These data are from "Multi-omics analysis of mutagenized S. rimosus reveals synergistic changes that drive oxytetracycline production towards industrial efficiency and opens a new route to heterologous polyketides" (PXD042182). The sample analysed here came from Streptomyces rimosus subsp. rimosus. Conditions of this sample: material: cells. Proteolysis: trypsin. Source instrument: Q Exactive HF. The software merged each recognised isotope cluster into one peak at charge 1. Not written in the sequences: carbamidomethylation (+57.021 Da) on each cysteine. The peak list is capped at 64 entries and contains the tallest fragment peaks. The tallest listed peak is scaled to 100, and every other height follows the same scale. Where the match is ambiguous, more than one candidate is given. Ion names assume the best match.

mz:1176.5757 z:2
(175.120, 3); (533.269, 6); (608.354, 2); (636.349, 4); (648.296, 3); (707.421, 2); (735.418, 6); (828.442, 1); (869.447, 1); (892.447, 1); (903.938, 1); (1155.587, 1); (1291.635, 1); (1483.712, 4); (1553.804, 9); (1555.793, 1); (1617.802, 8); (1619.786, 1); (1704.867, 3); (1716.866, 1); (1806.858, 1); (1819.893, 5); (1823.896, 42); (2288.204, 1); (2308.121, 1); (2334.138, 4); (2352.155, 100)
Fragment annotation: y_1 at 175.120, y_5 at 533.269, y_6 at 648.296, b_9 at 869.447, y_16-NH3 2+ at 903.938, y_13 at 1483.712, b_16 at 1704.867, y_16-NH3 at 1806.858, b_17 at 1819.893, y_16 at 1823.896, p at 2352.155
Assignment: SALAADPSRPLVTFYDDATGER (about even, 60%)